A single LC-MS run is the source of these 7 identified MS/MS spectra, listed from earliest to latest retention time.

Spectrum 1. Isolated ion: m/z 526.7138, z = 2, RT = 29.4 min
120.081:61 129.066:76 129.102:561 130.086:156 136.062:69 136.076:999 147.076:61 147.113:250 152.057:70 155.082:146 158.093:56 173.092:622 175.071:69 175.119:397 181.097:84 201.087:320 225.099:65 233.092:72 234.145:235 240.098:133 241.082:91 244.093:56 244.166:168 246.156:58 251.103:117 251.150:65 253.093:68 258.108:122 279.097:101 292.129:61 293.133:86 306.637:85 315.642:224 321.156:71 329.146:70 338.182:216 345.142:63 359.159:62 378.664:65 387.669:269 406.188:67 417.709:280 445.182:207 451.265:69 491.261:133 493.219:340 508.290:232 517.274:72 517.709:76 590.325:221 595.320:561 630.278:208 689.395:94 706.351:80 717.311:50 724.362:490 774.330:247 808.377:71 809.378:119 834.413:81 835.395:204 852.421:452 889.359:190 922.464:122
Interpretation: YDGSHSC(cam)AR (prob. 0.99)
Elemental formula: C41H61N15O16S | Explained intensity: 34% | Species: Homo sapiens | Measured neutral mass: 1051.413 Da | Order not shown by the fragments: none
Peaks accounted for: 175.119 y1 +R; 246.156 y2 +A; 406.188 y3 +C(cam); 493.219 y4 +S; 630.278 y5 +H; 315.642 y5^2; 717.311 y6 +S; 359.159 y6^2; 774.330 y7 +G; 387.669 y7^2; 889.359 y8 +D; 445.182 y8^2; 279.097 b2 +YD; 158.093 y1-NH3; 306.637 y5-H2O^2; 378.664 y7-H2O^2; 251.103 a2; 517.709 parent-H2O^2; 136.076 imm Y

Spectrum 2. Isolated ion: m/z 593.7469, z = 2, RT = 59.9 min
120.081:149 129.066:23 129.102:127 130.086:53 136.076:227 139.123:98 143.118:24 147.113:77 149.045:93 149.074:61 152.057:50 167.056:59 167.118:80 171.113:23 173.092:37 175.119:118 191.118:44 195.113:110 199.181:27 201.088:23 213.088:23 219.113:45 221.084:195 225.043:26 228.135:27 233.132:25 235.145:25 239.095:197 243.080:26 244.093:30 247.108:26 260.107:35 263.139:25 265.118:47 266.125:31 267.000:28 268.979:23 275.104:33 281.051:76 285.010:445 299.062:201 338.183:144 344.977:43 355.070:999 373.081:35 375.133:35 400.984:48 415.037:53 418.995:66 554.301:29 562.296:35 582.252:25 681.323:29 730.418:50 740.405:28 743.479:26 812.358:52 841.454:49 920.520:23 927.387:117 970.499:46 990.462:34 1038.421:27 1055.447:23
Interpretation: MQDMVEDYR (prob. 0.99)
Elemental formula: C48H75N13O18S2 | Explained intensity: 17% | Species: Homo sapiens | Measured neutral mass: 1185.479 Da | Order not shown by the fragments: E6-D7
Peaks accounted for: 175.119 y1 +R; 338.183 y2 +Y; 582.252 y4 +ED; 681.323 y5 +V; 812.358 y6 +M; 927.387 y7 +D; 1055.447 y8 +Q; 260.107 b2 +MQ; 375.133 b3 +D; 1038.421 y8-NH3; 243.080 b2-NH3; 136.076 imm Y

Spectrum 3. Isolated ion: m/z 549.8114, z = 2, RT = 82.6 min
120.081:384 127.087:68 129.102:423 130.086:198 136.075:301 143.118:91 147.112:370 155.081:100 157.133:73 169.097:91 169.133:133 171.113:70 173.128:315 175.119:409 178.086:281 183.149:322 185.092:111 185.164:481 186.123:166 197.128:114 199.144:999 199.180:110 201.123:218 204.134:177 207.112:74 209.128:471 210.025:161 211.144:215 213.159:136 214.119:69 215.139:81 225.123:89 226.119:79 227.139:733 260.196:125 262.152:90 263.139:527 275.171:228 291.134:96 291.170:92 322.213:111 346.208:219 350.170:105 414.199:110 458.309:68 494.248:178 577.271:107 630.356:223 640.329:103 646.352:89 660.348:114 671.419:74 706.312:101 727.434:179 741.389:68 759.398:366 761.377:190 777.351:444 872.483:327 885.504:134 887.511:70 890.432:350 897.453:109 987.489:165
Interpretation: (+26)-ISIEGNIAAGK (prob. 0.90)
Explained intensity: 40% | Species: Homo sapiens | Measured neutral mass: 1097.608 Da | Order not shown by the fragments: I1-S2, G5-N6
Peaks accounted for: 147.112 y1 +K; 204.134 y2 +G; 275.171 y3 +A; 346.208 y4 +A; 630.356 y7 +GNI; 759.398 y8 +E; 872.483 y9 +I; 227.139 b2 +(+26)-IS; 640.329 b6; 129.102 y1-H2O; 130.086 y1-NH3; 186.123 y2-H2O; 741.389 y8-H2O; 209.128 b2-H2O; 322.213 b3-H2O; 199.144 a2; 414.199 internal IEGN

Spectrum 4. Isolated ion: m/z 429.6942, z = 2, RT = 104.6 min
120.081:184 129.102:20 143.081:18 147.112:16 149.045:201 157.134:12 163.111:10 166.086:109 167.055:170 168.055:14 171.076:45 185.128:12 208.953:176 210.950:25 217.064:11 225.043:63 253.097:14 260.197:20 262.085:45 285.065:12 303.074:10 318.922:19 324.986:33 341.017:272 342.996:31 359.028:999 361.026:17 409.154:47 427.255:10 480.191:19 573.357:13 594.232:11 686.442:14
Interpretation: M(ox)NFANVF (prob. 0.85)
Elemental formula: C39H55N9O11S | Explained intensity: 16% | Species: Homo sapiens | Measured neutral mass: 857.374 Da | Order not shown by the fragments: M1-N2
Peaks accounted for: 166.086 y1 +F; 262.085 b2 +M(ox)N; 409.154 b3 +F; 480.191 b4 +A; 594.232 b5 +N; 120.081 imm F

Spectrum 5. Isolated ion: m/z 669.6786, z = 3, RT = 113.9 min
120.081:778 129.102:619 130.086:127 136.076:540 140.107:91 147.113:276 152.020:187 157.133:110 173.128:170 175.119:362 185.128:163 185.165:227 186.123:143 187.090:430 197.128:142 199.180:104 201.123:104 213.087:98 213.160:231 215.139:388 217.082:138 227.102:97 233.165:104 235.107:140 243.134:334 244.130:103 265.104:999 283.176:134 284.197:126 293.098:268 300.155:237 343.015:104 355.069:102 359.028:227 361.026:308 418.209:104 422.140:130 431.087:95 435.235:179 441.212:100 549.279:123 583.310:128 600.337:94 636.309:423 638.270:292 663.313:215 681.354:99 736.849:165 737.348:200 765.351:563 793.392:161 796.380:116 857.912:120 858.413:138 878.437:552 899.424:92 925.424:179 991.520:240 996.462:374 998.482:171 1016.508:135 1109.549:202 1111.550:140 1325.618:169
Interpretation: KDPELW(kyn)GSVLLESNPYR (prob. 0.85)
Elemental formula: C90H139N23O29 | Explained intensity: 25% | Species: Homo sapiens | Measured neutral mass: 2006.014 Da | Order not shown by the fragments: K1-D2, P3-L5, W6-V9, P15-Y16
Peaks accounted for: 175.119 y1 +R; 435.235 y3 +PY; 549.279 y4 +N; 636.309 y5 +S; 765.351 y6 +E; 878.437 y7 +L; 991.520 y8 +L; 244.130 b2 +KD; 583.310 b5 +PEL; 1016.508 b9; 418.209 y3-NH3; 227.102 b2-NH3; 899.424 b8-H2O; 136.076 imm Y

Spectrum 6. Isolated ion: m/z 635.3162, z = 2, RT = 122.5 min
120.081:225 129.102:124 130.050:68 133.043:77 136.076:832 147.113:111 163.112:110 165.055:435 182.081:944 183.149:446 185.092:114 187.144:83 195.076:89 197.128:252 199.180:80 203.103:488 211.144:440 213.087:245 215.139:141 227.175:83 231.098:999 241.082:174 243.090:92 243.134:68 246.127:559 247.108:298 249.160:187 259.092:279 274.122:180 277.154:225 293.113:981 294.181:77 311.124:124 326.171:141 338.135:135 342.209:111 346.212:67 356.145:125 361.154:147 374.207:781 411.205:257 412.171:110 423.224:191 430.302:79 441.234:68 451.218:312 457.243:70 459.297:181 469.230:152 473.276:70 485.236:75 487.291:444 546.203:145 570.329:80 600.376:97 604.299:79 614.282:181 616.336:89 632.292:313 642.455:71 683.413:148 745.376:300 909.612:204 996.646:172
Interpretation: EEPIYIITEY (prob. 0.99)
Elemental formula: C60H88N10O20 | Explained intensity: 49% | Species: Homo sapiens | Measured neutral mass: 1268.618 Da | Order not shown by the fragments: none
Peaks accounted for: 182.081 y1 +Y; 311.124 y2 +E; 412.171 y3 +T; 259.092 b2 +EE; 356.145 b3 +P; 469.230 b4 +I; 632.292 b5 +Y; 745.376 b6 +I; 293.113 y2-H2O; 241.082 b2-H2O; 338.135 b3-H2O; 451.218 b4-H2O; 614.282 b5-H2O; 231.098 a2; 441.234 a4; 604.299 a5; 374.207 internal PIY; 487.291 internal PIYI; 600.376 internal PIYII; 136.076 imm Y

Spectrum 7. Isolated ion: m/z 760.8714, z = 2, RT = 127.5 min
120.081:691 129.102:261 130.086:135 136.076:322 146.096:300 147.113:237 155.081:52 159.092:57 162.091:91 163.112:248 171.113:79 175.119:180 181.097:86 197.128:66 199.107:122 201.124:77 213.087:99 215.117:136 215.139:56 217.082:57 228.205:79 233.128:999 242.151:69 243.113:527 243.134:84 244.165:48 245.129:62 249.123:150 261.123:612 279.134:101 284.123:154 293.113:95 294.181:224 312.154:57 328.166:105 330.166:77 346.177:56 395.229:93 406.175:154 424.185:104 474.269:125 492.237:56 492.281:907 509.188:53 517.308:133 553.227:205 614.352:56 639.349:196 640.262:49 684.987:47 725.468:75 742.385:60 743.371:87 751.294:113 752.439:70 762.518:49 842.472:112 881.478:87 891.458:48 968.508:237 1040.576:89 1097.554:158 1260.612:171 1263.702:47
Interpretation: (+26)-FSYESELFPTFK (prob. 0.85)
Explained intensity: 78% | Species: Homo sapiens | Measured neutral mass: 1519.728 Da | Order not shown by the fragments: F1-S2
Peaks accounted for: 147.113 y1 +K; 294.181 y2 +F; 395.229 y3 +T; 492.281 y4 +P; 639.349 y5 +F; 752.439 y6 +L; 881.478 y7 +E; 968.508 y8 +S; 1097.554 y9 +E; 1260.612 y10 +Y; 261.123 b2 +(+26)-FS; 424.185 b3 +Y; 553.227 b4 +E; 640.262 b5 +S; 129.102 y1-H2O; 130.086 y1-NH3; 474.269 y4-H2O; 243.113 b2-H2O; 406.175 b3-H2O; 751.294 b6-H2O; 146.096 a1; 233.128 a2; 171.113 internal PT-CO; 181.097 internal PT-H2O; 199.107 internal PT; 215.139 internal EL-CO; 217.082 internal ES; 243.134 internal EL; 245.129 internal FP; 249.123 internal TF; 293.113 internal YE; 312.154 internal SEL-H2O; 328.166 internal FPT-H2O; 330.166 internal SEL; 346.177 internal FPT; 509.188 internal YESE; 120.081 imm F; 136.076 imm Y

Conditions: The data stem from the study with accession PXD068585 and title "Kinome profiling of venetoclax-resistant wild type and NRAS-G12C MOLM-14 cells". The sample comes from Homo sapiens. Peptides were produced with trypsin as the protease. The measurements used Q Exactive HF as the mass spectrometer and HCD for fragmentation.